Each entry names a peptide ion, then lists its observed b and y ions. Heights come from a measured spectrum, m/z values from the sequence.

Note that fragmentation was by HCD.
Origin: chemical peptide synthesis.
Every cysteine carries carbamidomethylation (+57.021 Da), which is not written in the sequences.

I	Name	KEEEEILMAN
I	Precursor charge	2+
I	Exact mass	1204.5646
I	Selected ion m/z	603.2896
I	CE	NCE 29
133.061 ... 100.0 y1
204.098 ... 52.0 y2
258.145 ... 1.0 b2
335.138 ... 14.0 y3
379.682 ... 1.0 b6²⁺
387.187 ... 2.0 b3
436.224 ... 7.0 b7²⁺
448.222 ... 6.0 y4
516.230 ... 2.0 b4
645.273 ... 9.0 b5
758.357 ... 31.0 b6
871.441 ... 60.0 b7
1002.481 ... 39.0 b8
1073.518 ... 19.0 b9
//

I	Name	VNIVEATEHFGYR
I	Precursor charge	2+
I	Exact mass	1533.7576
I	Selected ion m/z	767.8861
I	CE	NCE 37
175.119 ... 12.0 y1
214.119 ... 100.0 b2
327.203 ... 24.0 b3
395.204 ... 7.0 y3
542.272 ... 11.0 y4
555.254 ... 4.0 y9²⁺
604.788 ... 3.0 y10²⁺
679.331 ... 27.0 y5
808.374 ... 7.0 y6
909.421 ... 20.0 y7
980.458 ... 38.0 y8
1109.501 ... 54.0 y9
1208.569 ... 44.0 y10
1321.654 ... 8.0 y11
//

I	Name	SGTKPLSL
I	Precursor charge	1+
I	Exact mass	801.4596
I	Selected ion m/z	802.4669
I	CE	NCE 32
132.102 ... 1.0 y1
145.061 ... 1.0 b2
219.134 ... 14.0 y2
246.108 ... 12.0 b3
332.218 ... 6.0 y3
374.203 ... 16.0 b4
429.271 ... 100.0 y4
471.256 ... 21.0 b5
557.366 ... 19.0 y5
584.340 ... 28.0 b6
658.413 ... 4.0 y6
671.372 ... 18.0 b7
//

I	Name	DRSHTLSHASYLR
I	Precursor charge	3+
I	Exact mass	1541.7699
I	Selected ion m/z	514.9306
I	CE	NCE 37
175.119 ... 63.0 y1
248.617 ... 12.0 b4²⁺
272.135 ... 6.0 b2
288.203 ... 8.0 y2
299.141 ... 27.0 b5²⁺
355.683 ... 4.0 b6²⁺
359.167 ... 3.0 b3
373.701 ... 25.0 y6²⁺
399.199 ... 8.0 b7²⁺
417.217 ... 11.0 y7²⁺
451.266 ... 8.0 y3
467.728 ... 11.0 b8²⁺
496.226 ... 27.0 b4
503.247 ... 8.0 b9²⁺
538.298 ... 57.0 y4
546.763 ... 4.0 b10²⁺
609.336 ... 100.0 y5
710.358 ... 14.0 b6
746.394 ... 21.0 y6
797.390 ... 24.0 b7
833.426 ... 29.0 y7
946.510 ... 4.0 y8
//

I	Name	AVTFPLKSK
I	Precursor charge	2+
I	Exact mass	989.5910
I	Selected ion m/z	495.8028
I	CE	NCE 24
147.113 ... 7.0 y1
171.113 ... 47.0 b2
234.145 ... 5.0 y2
272.160 ... 24.0 b3
286.692 ... 5.0 y5²⁺
360.226 ... 4.0 y6²⁺
362.240 ... 3.0 y3
410.750 ... 58.0 y7²⁺
419.229 ... 3.0 b4
460.284 ... 11.0 y8²⁺
475.324 ... 2.0 y4
572.377 ... 83.0 y5
629.366 ... 1.0 b6
719.445 ... 36.0 y6
820.493 ... 100.0 y7
844.493 ... 7.0 b8
//

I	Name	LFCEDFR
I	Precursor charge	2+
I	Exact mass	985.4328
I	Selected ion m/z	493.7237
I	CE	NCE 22
175.119 ... 1.0 y1
261.160 ... 25.0 b2
322.187 ... 16.0 y2
363.647 ... 15.0 y5²⁺
421.190 ... 6.0 b3
437.182 ... 18.0 y6²⁺
566.257 ... 14.0 y4
665.260 ... 4.0 b5
726.288 ... 100.0 y5
873.356 ... 20.0 y6
//

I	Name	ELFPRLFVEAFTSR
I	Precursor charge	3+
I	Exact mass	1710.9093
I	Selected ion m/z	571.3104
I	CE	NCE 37
175.119 ... 20.0 y1
243.134 ... 17.0 b2
255.637 ... 2.0 y4²⁺
262.151 ... 14.0 y2
363.199 ... 40.0 y3
510.267 ... 46.0 y4
581.304 ... 67.0 y5
613.338 ... 8.0 y10²⁺
661.864 ... 100.0 y11²⁺
710.347 ... 53.0 y6
735.399 ... 88.0 y12²⁺
756.440 ... 2.0 b6
791.941 ... 9.0 y13²⁺
809.415 ... 16.0 y7
903.509 ... 10.0 b7
1002.577 ... 3.0 b8
1069.568 ... 13.0 y9
1131.620 ... 6.0 b9
//

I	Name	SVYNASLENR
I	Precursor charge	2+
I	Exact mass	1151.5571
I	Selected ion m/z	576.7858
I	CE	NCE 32
175.119 ... 7.0 y1
187.108 ... 31.0 b2
289.162 ... 19.0 y2
350.171 ... 7.0 b3
418.204 ... 18.0 y3
483.736 ... 3.0 y8²⁺
531.289 ... 25.0 y4
535.251 ... 6.0 b5
618.321 ... 72.0 y5
689.358 ... 77.0 y6
803.401 ... 81.0 y7
966.464 ... 100.0 y8
//

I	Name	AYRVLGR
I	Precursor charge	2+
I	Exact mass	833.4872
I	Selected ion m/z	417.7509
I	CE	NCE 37
175.119 ... 50.0 y1
232.140 ... 25.0 y2
235.108 ... 22.0 b2
300.701 ... 13.0 y5²⁺
345.224 ... 48.0 y3
382.232 ... 11.0 y6²⁺
391.209 ... 43.0 b3
444.293 ... 100.0 y4
490.277 ... 19.0 b4
603.361 ... 15.0 b5
660.383 ... 13.0 b6
//